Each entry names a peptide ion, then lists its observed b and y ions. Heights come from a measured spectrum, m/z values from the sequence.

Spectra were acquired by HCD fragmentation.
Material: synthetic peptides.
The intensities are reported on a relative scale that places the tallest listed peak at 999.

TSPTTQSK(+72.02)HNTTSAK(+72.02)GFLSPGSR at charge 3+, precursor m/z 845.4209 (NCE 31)
175.119 457 = y1
189.087 182 = b2
208.616 34 = y4²⁺
286.140 51 = b3
319.172 93 = y3
416.225 427 = y4
488.235 29 = b5
503.257 459 = y5
546.296 73 = y10²⁺
616.341 320 = y6
640.336 65 = y12²⁺
703.326 52 = b7
722.339 73 = b13²⁺
763.410 281 = y7
820.431 999 = y8
916.469 116 = y16²⁺
1016.503 55 = b18²⁺
1020.547 344 = y9
1024.014 7 = y18²⁺
1074.538 192 = y19²⁺
1091.584 48 = y10
1125.062 68 = y20²⁺
1154.544 61 = b10
1173.588 145 = y21²⁺
1178.616 47 = y11
1180.572 42 = b22²⁺
1217.104 47 = y22²⁺
1279.664 43 = y12
1356.639 60 = b12
1380.712 54 = y13
1494.755 72 = y14
1631.814 28 = y15
1714.824 15 = b15

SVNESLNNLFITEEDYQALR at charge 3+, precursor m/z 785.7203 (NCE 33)
175.119 346 = y1
187.108 141 = b2
288.203 110 = y2
301.151 81 = b3
359.240 172 = y3
383.198 8 = y6²⁺
430.193 81 = b4
487.299 155 = y4
517.225 29 = b5
562.765 10 = y9²⁺
650.362 461 = y5
744.352 54 = b7
765.389 385 = y6
858.395 180 = b8
894.432 562 = y7
971.479 198 = b9
1023.474 439 = y8
1118.548 40 = b10
1124.522 999 = y9
1231.632 6 = b11
1237.606 457 = y10
1384.674 255 = y11
1497.758 15 = y12
1611.801 9 = y13
1725.844 10 = y14

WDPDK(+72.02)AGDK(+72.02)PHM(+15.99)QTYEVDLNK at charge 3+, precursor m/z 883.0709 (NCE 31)
147.113 633 = y1
261.156 820 = y2
302.114 648 = b2
374.240 999 = y3
489.267 421 = y4
514.193 107 = b4
714.309 512 = b5
717.378 349 = y6
745.851 709 = y12²⁺
769.833 107 = b12²⁺
785.346 298 = b6
845.909 200 = y13²⁺
903.422 403 = y14²⁺
931.933 978 = y15²⁺
957.395 118 = b8
967.452 780 = y16²⁺
981.489 202 = y8
1030.439 43 = b16²⁺
1067.510 379 = y17²⁺
1109.547 136 = y9
1125.023 144 = y18²⁺
1173.550 572 = y19²⁺
1251.050 15 = b20²⁺
1256.583 218 = y10
1490.694 211 = y12
1690.811 13 = y13

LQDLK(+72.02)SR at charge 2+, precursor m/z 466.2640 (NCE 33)
175.119 111 = y1
242.150 128 = b2
262.151 153 = y2
288.179 18 = y4²⁺
357.177 71 = b3
409.722 8 = y6²⁺
462.267 163 = y3
575.351 319 = y4
690.378 999 = y5
818.437 219 = y6

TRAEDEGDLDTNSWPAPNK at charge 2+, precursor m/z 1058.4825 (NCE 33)
261.156 179 = y2
358.208 999 = y3
429.246 99 = y4
526.298 581 = y5
573.263 243 = b5
712.378 86 = y6
799.410 98 = y7
874.354 150 = b8
1102.465 330 = b10
1317.555 94 = b12
1404.587 234 = b13
1590.667 255 = b14
1758.757 193 = b16

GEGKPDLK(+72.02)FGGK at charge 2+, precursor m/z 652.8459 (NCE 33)
147.113 32 = y1
187.071 45 = b2
204.134 47 = y2
244.093 14 = b3
261.156 84 = y3
372.188 22 = b4
408.224 168 = y4
449.237 2 = b8²⁺
467.256 71 = y8²⁺
469.241 8 = b5
531.303 30 = y9²⁺
559.814 44 = y10²⁺
584.267 13 = b6
608.340 84 = y5
624.335 10 = y11²⁺
697.352 16 = b7
721.424 119 = y6
836.451 49 = y7
897.468 31 = b8
933.504 999 = y8
1044.536 15 = b9
1061.599 13 = y9
1101.557 9 = b10
1118.620 50 = y10
1158.579 7 = b11

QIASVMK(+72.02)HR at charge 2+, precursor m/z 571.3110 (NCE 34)
175.119 811 = y1
242.150 57 = b2
312.178 130 = y2
313.187 93 = b3
371.705 48 = y5²⁺
400.219 54 = b4
415.221 46 = y6²⁺
415.726 39 = b7²⁺
450.740 75 = y7²⁺
512.294 191 = y3
643.334 432 = y4
742.403 225 = y5
829.435 400 = y6
830.444 175 = b7
900.472 999 = y7
1013.556 59 = y8

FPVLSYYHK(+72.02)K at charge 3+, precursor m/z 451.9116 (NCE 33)
147.113 399 = y1
245.128 232 = b2
347.229 731 = y2
405.711 213 = y5²⁺
449.227 284 = y6²⁺
484.288 621 = y3
505.769 485 = y7²⁺
647.351 345 = y4
810.414 475 = y5
897.446 999 = y6
1010.531 498 = y7
1109.599 195 = y8

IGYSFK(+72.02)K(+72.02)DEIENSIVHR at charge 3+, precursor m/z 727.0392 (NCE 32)
171.113 485 = b2
175.119 825 = y1
306.185 37 = y5²⁺
312.178 550 = y2
334.176 174 = b3
363.206 101 = y6²⁺
411.246 558 = y3
421.208 221 = b4
427.728 77 = y7²⁺
484.270 46 = y8²⁺
484.758 18 = b7²⁺
524.330 322 = y4
542.271 95 = b8²⁺
568.277 68 = b5
606.304 144 = y10²⁺
606.793 16 = b9²⁺
611.362 286 = y5
663.335 144 = b10²⁺
706.362 368 = y11²⁺
725.405 622 = y6
768.393 160 = b6
806.420 370 = y12²⁺
828.394 55 = b13²⁺
854.448 999 = y7
879.955 374 = y13²⁺
923.471 305 = y14²⁺
934.470 15 = b15²⁺
967.532 352 = y8
1005.002 150 = y15²⁺
1033.513 161 = y16²⁺
1083.536 76 = b8
1096.575 150 = y9
1211.601 280 = y10
1325.662 25 = b10
1411.718 187 = y11
1454.705 4 = b11
1611.834 37 = y12

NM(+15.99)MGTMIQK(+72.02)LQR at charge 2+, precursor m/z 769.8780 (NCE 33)
175.119 999 = y1
262.086 547 = b2
303.178 390 = y2
616.378 91 = y4
744.436 292 = y5
857.520 195 = y6
988.561 194 = y7
1089.609 157 = y8
1146.630 572 = y9
1277.670 500 = y10